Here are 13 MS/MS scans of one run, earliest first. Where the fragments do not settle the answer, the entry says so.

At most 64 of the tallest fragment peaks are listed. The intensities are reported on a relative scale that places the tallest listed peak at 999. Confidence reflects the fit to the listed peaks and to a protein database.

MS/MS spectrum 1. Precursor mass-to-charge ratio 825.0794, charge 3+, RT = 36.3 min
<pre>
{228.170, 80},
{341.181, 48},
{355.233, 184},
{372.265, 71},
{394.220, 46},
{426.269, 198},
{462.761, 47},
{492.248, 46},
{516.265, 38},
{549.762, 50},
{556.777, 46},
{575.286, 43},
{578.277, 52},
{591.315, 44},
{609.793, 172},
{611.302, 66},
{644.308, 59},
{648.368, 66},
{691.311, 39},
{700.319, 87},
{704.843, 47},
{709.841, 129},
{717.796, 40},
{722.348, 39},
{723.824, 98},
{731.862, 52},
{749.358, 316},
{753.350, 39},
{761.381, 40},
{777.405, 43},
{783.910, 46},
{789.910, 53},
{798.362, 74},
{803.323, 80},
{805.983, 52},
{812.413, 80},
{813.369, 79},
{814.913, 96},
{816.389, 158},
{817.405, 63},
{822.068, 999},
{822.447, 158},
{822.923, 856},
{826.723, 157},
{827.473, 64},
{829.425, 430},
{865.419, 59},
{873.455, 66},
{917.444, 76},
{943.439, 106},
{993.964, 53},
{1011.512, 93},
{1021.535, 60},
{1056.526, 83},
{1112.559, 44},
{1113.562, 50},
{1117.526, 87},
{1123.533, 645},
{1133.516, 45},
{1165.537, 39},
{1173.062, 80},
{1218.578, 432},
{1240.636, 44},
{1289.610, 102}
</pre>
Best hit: KVPASNFESSSVQTSFEFEKPK [fairly high]
Molecular formula: C111H169N27O37
Calculated monoisotopic mass: 2472.2173 Da
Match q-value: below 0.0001
Peak assignments: b2 (228.170), y3-NH3 (355.233), y3 (372.265), y9++ (556.777), y5 (648.368), b14++ (731.862), y20+++ (749.358), y6 (777.405), y15++ (865.419), b8 (873.455), b9-NH3 (943.439), y8 (1011.512), y9 (1112.559), y9 isotope (1113.562), b11-NH3 (1117.526), y20++ (1123.533), y21++ (1173.062), y10 (1240.636)

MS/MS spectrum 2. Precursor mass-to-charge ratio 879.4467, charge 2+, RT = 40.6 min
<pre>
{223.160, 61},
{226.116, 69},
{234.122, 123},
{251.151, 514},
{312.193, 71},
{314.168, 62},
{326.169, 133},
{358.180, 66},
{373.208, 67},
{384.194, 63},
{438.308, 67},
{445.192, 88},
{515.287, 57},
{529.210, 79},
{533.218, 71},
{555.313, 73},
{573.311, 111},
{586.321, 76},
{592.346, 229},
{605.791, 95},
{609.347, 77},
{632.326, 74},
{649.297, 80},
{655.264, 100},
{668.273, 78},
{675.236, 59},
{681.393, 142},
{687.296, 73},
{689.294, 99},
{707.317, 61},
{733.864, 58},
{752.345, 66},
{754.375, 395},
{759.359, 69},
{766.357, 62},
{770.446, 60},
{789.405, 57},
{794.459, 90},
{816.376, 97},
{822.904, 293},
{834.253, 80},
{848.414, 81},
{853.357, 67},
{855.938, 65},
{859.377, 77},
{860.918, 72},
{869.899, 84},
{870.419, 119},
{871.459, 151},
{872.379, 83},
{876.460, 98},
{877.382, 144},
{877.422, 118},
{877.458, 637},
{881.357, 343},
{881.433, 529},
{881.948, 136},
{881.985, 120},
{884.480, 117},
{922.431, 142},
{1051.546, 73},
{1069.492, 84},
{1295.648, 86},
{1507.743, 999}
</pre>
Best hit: LHPVEIFYTQEPER [fairly high]
Molecular formula: C81H120N20O24
Calculated monoisotopic mass: 1756.8784 Da
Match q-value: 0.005
Peak assignments: b2 (251.151), internal-PVE (326.169), internal-PVEIF (586.321), y12++ (754.375), y6 (759.359), y13++ (822.904), y7 (922.431), y8 (1069.492), y12 (1507.743)

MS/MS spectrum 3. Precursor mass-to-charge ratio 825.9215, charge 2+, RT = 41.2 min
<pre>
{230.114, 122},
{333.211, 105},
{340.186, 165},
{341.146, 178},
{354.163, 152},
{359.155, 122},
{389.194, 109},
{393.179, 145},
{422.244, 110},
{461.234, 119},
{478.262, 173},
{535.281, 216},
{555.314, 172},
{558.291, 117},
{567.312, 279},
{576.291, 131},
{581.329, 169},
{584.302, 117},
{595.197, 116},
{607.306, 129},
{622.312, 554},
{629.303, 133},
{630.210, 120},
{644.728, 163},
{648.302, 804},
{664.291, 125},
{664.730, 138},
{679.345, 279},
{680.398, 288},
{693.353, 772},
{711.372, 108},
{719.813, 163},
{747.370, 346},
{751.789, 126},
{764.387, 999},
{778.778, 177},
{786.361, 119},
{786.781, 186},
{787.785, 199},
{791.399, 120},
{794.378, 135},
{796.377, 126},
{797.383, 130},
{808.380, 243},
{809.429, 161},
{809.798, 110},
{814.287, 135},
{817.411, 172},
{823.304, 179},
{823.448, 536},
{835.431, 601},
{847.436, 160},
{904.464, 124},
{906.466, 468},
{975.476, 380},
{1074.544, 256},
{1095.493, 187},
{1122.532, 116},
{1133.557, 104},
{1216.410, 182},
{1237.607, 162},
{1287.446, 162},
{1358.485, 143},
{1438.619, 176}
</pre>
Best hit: AITQYVEVVPQM(+15.99)EK [fairly high]
Molecular formula: C73H119N17O24S
Calculated monoisotopic mass: 1649.8335 Da
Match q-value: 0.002
Peak assignments: y5-CH4SO (584.302), y5 (648.302), y6 (747.370), parent-NH3++ (817.411), b8 (904.464), y8 (975.476), y9 (1074.544), y10 (1237.607)

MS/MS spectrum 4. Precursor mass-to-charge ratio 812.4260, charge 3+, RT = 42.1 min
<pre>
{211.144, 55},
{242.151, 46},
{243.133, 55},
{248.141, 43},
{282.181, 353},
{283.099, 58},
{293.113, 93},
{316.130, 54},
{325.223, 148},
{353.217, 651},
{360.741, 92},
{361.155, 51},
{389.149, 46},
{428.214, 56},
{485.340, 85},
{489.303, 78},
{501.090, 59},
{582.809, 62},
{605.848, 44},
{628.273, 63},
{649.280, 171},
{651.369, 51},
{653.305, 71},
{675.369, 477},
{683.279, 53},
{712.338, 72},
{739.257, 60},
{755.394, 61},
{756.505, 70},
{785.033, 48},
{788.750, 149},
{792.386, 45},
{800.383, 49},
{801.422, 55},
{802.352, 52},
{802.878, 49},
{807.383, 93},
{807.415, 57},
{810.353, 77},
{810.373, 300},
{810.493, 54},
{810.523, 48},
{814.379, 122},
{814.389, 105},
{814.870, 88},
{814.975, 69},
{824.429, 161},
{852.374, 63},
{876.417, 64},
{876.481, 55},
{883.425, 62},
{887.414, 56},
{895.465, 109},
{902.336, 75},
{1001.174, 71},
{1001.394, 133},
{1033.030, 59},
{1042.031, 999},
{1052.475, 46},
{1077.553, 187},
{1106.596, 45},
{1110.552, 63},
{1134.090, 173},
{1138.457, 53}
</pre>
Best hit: APLAPEDEELLRDDDAVTPIKK [low]
Peak assignments: b3 (282.181), a4 (325.223), b4 (353.217), y4 (485.340), y7 (756.505), y21+++ (788.750), y18-H2O++ (1033.030), y18++ (1042.031), y19++ (1077.553), y20++ (1134.090)

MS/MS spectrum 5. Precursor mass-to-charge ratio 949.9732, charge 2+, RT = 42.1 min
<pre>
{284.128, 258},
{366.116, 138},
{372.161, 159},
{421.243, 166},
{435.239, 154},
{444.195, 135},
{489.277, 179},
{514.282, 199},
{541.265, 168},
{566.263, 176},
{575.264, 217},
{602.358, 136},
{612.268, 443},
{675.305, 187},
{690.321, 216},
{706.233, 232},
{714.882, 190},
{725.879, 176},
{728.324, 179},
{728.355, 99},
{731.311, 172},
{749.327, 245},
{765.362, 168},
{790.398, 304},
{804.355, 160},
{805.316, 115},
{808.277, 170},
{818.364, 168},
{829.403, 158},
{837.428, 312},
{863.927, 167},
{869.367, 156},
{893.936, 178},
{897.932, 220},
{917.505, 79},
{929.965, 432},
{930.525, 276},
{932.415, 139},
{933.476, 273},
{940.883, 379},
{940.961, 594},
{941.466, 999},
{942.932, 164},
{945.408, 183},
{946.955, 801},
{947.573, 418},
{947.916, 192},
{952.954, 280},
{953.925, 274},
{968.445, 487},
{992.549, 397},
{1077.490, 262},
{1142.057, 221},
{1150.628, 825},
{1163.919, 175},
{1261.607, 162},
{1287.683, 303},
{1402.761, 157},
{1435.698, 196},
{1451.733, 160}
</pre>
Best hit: ATFEYHGTNYILTVNR [high]
Molecular formula: C86H127N23O26
Calculated monoisotopic mass: 1897.9323 Da
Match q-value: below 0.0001
Peak assignments: y4 (489.277), y5 (602.358), b5 (612.268), y12++ (725.879), b6-H2O (731.311), b6 (749.327), y13++ (790.398), y14++ (863.927), parent-H2O++ (940.961), parent-NH3++ (941.466), y8 (992.549), y10 (1150.628), y11 (1287.683)

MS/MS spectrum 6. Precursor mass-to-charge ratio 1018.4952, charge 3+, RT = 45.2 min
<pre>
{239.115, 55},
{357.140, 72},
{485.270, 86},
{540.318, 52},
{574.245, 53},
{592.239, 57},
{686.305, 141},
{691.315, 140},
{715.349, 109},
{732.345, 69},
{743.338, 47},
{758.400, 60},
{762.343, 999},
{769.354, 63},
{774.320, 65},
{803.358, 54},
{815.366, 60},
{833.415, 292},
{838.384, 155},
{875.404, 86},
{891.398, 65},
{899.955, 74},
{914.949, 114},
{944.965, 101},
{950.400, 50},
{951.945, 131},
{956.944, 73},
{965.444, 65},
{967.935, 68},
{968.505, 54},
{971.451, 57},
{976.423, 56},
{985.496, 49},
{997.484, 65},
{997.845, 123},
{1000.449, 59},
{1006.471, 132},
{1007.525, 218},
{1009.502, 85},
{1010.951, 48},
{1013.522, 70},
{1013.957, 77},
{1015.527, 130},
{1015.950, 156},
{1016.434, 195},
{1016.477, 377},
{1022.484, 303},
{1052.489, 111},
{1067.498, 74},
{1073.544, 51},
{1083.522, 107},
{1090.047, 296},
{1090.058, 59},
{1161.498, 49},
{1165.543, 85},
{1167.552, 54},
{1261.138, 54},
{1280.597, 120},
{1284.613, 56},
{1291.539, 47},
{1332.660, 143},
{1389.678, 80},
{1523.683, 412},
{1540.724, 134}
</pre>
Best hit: GM(+15.99)VSSGGPVSPGPVYPGGRPGAGGLMPGMPGTR [low]
Peak assignments: b7 (592.239), y7 (715.349), y18++ (833.415), b10 (875.404), y19++ (914.949), y11 (1073.544), y23++ (1090.047), b31++ (1389.678)

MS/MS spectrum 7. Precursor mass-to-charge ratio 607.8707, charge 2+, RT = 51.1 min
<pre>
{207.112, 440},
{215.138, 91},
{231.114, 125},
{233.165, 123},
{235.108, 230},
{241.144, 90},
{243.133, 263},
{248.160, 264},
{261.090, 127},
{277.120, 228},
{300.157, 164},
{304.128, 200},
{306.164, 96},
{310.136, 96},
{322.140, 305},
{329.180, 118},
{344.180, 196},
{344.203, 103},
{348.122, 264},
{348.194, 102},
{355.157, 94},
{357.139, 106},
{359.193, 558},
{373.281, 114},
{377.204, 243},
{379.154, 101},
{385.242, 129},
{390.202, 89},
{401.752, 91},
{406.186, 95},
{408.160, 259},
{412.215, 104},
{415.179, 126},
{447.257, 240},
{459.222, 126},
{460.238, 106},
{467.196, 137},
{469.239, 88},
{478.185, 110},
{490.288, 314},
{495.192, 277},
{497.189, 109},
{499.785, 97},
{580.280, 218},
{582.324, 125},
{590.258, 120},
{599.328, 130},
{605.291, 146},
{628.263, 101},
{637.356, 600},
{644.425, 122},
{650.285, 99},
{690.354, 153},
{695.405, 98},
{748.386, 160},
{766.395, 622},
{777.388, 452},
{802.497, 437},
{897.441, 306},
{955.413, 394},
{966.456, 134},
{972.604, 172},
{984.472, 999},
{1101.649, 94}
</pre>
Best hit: LEGLSATGILLK [fairly high]
Molecular formula: C55H99N13O17
Calculated monoisotopic mass: 1213.7282 Da
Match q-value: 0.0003
Peak assignments: a2 (215.138), b2 (243.133), b3 (300.157), y3 (373.281), y8++ (401.752), y6 (644.425), y8 (802.497), y10 (972.604), y11 (1101.649)

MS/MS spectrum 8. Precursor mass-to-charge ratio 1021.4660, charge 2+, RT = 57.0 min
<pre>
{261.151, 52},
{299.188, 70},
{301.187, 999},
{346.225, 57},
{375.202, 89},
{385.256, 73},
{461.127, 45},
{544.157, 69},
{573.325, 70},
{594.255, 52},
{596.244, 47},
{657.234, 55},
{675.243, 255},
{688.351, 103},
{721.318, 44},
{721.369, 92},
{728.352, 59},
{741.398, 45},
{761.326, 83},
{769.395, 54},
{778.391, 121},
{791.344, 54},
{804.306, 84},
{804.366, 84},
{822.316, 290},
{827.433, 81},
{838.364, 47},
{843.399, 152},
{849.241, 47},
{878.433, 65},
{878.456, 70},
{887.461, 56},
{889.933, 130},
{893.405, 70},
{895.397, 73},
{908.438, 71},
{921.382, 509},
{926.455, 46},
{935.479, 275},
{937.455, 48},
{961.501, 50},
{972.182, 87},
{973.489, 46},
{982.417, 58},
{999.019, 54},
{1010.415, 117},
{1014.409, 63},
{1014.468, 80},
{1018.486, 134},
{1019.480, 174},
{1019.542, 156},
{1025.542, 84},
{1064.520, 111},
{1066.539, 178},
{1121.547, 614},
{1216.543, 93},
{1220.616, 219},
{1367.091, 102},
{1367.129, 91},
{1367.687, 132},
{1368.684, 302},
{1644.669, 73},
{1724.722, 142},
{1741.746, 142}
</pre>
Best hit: TDDDDIFVGEGVDYTVPGK [fairly high]
Molecular formula: C89H132N20O35
Calculated monoisotopic mass: 2040.9164 Da
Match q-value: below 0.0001
Peak assignments: y3 (301.187), b5-H2O (544.157), b6-H2O (657.234), b6 (675.243), b7-H2O (804.306), b7 (822.316), y8 (878.456), b8 (921.382), y9 (935.479), y10 (1064.520), y11 (1121.547), y12 (1220.616), y13 (1367.687), b16 (1741.746)

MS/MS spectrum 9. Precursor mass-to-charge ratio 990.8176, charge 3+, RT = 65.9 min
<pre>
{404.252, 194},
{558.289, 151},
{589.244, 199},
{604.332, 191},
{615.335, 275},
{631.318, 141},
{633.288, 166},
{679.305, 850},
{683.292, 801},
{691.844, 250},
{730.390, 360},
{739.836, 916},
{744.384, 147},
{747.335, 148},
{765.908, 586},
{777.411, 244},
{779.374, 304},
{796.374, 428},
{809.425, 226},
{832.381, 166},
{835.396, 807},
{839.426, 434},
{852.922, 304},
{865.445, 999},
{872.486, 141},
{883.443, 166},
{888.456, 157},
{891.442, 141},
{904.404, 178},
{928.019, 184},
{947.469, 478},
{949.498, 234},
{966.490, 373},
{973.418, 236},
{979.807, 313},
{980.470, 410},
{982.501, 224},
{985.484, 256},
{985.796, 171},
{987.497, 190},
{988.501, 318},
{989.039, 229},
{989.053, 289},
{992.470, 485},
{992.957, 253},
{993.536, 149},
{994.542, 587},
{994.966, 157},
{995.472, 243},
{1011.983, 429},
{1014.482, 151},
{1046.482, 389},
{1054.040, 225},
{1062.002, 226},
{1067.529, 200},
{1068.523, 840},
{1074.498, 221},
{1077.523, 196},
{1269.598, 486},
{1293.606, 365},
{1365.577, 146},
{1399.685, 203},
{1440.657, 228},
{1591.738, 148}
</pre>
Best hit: GDIHQGPAVLGLAMVAM(+15.99)SEELGVDM(+15.99)EIR [fairly high]
Molecular formula: C125H208N34O43S3
Calculated monoisotopic mass: 2969.4297 Da
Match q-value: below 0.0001
Peak assignments: b13++ (615.335), y5 (679.305), b15++ (730.390), y13-H2O++ (747.335), b16++ (765.908), y7 (835.396), b17++ (839.426), b19++ (947.469), b20++ (1011.983), b21++ (1068.523), y9 (1077.523), y11 (1293.606), y26++ (1399.685)
Apparently also in the isolation window: NM(+15.99)ITGTSQADC(+57.02)AVLIIDSTTGGFEAGISK (3+), giving y4 (404.252), y6 (604.332), y9 (865.445), y10 (966.490), y11 (1067.529), y13 (1269.598), b13 (1365.577), b15 (1591.738)

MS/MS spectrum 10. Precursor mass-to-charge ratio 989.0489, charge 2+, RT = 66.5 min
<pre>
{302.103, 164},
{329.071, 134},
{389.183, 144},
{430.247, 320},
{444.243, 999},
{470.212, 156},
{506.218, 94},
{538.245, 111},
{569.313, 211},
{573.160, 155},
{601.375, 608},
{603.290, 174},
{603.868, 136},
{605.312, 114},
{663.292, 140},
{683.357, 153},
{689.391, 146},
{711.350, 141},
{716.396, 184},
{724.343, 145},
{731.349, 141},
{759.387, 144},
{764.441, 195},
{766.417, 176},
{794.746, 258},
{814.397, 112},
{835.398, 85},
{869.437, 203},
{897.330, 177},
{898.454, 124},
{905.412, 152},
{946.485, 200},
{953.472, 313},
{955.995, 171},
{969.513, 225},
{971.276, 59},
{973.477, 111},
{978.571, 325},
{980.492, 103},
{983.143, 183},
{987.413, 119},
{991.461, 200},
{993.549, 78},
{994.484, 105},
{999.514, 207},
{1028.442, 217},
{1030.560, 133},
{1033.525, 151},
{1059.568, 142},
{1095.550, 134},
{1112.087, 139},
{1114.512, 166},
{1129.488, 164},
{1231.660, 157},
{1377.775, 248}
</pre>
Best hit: MVLGGSGVGQITLYPILMK [low]
Peak assignments: y5 (601.375), b8-H2O (683.357), y6 (764.441), y8 (978.571), b11 (999.514)

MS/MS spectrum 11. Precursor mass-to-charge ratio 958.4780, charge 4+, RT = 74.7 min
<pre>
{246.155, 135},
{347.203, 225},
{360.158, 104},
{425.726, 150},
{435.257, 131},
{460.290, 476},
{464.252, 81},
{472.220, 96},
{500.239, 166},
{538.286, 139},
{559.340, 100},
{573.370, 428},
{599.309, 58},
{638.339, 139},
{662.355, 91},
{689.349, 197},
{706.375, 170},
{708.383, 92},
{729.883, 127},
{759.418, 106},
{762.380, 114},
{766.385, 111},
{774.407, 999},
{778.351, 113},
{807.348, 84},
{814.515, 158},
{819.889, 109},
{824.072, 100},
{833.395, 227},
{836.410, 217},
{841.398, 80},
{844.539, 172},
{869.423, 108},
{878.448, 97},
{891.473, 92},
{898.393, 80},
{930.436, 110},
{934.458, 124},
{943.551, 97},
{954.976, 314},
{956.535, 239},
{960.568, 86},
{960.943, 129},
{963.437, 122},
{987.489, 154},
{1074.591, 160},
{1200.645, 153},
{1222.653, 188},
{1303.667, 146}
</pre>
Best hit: IKPTSSFELAYNTAC(+57.02)SLIENNNYADAEQLLLTAR [fairly high]
Molecular formula: C167H264N44O57S
Calculated monoisotopic mass: 3829.8833 Da
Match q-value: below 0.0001
Peak assignments: y2 (246.155), y3 (347.203), y4 (460.290), y5 (573.370), b14++ (762.380), y7 (814.515), b15-H2O++ (833.395), y8 (943.551), b10 (1074.591), y11 (1200.645)

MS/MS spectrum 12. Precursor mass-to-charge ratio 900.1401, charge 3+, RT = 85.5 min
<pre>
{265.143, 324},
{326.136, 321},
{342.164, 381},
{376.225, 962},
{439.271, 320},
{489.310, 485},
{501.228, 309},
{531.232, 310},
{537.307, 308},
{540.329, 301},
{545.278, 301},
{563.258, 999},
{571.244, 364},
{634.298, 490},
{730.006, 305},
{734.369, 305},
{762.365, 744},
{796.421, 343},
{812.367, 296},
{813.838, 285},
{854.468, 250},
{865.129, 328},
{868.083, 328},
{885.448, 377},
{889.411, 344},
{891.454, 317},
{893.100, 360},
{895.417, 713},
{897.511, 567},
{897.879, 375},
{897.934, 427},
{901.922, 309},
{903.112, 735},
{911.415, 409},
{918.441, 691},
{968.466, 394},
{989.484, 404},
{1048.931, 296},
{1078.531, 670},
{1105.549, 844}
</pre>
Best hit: VYLLPEFQFVQVFVAGVQAPSM(+15.99)GR [fairly high]
Molecular formula: C127H192N30O33S
Calculated monoisotopic mass: 2697.3989 Da
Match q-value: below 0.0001
Peak assignments: b3 (376.225), b4 (489.310), y5 (563.258), y6 (634.298), y7 (762.365), y9 (918.441), y10 (989.484), y20++ (1105.549)

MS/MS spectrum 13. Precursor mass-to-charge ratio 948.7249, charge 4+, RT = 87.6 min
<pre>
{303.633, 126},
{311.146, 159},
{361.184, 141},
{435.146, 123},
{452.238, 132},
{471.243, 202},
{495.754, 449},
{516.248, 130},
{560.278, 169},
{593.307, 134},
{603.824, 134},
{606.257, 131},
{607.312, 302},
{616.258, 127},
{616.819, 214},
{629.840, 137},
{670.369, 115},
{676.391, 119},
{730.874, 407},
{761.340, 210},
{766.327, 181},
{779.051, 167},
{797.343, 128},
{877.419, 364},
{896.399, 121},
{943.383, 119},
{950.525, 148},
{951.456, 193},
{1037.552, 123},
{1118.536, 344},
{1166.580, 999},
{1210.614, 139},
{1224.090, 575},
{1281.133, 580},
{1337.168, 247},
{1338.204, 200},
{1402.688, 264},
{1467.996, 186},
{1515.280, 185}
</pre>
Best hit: GHAGDPASALLELLDPEQNANFLDHYLDVTIDLSK [low]
Peak assignments: b7++ (303.633), internal-ELLD (471.243), b11++ (495.754), b12++ (560.278), b7 (606.257), b13++ (616.819), y6 (676.391), b15++ (730.874), b10 (877.419), y20++ (1166.580), y21++ (1224.090), y23++ (1337.168)

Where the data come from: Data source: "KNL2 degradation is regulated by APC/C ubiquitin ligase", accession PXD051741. Taxon: Arabidopsis thaliana. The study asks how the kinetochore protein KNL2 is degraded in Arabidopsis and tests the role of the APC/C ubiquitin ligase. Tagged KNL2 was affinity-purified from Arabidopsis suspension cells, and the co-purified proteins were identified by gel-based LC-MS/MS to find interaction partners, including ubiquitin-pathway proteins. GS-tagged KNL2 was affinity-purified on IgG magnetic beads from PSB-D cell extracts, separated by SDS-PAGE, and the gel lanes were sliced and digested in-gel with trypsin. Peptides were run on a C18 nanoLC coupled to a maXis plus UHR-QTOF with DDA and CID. Recorded for this sample: extract: IgG bead affinity purification, in-gel tryptic digest. Proteins were subjected to digestion with trypsin. MS instrument: maXis.